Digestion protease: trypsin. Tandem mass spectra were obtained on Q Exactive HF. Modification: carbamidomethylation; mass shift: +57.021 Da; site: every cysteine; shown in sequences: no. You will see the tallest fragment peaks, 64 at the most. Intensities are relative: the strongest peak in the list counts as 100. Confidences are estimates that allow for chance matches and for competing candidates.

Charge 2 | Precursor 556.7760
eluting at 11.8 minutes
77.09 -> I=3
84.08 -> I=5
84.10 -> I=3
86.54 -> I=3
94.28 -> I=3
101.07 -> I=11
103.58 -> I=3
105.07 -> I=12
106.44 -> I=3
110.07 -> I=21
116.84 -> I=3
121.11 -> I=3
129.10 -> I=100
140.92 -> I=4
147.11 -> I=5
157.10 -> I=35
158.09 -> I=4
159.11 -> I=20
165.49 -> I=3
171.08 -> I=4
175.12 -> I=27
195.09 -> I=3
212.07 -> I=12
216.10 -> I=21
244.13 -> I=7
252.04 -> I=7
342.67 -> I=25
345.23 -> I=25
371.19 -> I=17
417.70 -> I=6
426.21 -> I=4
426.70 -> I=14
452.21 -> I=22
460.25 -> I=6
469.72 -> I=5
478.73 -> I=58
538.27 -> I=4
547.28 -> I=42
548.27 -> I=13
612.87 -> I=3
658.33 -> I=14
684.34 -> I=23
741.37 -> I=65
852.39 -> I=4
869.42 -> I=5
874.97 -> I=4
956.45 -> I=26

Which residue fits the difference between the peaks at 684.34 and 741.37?
The interval measures 57.03 and matches glycine (G), residue mass 57.02.

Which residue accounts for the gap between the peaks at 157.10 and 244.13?
A residue mass of 87.03, that of serine (S), matches the observed gap of 87.03.

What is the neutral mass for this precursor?
That works out to 1111.537 Da: (m/z − 1.00728) × 2.

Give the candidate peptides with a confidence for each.
GVSQGHSDAVR (confidence 99%)

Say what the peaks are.
101.07 (Imm-Q); 110.07 (Imm-H); 129.10 (a2); 157.10 (b2); 158.09 (y1-NH3); 175.12 (y1); 195.09 (int(GH)); 216.10 (int(SQ)); 244.13 (b3); 342.67 (y6++); 345.23 (y3); 371.19 (y7++); 426.21 (y8-H2O++); 426.70 (y8-NH3++); 460.25 (y4); 469.72 (b10++); 478.73 (y9++); 547.28 (y5); 684.34 (y6); 741.37 (y7); 852.39 (y8-NH3); 869.42 (y8); 956.45 (y9)

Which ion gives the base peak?
The ion a2 accounts for m/z 129.10: the first 2 residues (GV), charge 1+, minus CO.